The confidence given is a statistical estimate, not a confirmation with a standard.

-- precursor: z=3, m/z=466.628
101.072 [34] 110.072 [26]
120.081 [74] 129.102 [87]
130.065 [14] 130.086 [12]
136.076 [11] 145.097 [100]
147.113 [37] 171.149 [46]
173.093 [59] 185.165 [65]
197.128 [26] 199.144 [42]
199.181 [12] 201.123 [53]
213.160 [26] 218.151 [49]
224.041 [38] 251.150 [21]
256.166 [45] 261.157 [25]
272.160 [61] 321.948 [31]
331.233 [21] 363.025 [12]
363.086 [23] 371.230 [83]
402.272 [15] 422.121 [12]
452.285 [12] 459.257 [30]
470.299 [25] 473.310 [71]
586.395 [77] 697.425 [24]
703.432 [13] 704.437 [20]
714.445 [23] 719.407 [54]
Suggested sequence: TAVVVLTQIAAIAK
ID confidence: confident, 99%
Elemental formula: C64H116N16O18
Calculated monoisotopic mass: 1396.8654 Da
Matched intensity: 69%
Protein match: Triosephosphate isomerase, glycosomal (P04789)
Protein's organism: Trypanosoma brucei
What each peak is: {"imm Q": 101.07, "y1-H2O": 129.10, "y1-NH3": 130.09, "a2": 145.10, "y1": 147.11, "int(VV-CO)": 171.15, "b2": 173.09, "int(VL-CO)": 185.17, "int(VV)": 199.14, "y2-NH3": 201.12, "int(VL)": 213.16, "y2": 218.15, "int(IAA)": 256.17, "b3": 272.16, "y3": 331.23, "b4": 371.23, "y4": 402.27, "b5-H2O": 452.29, "b5": 470.30, "y5": 473.31, "y6": 586.40, "y7-NH3": 697.43}

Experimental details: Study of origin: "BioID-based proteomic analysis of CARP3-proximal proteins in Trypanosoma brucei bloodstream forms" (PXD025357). The sample was obtained from Trypanosoma brucei. Recorded for this sample: material: cells; time: bloodstream form. Protease for the digest: trypsin. The mass spectrometer used for acquisition was Q Exactive. Fragment m/z values are singly charged equivalents where a charge could be assigned, and as recorded otherwise.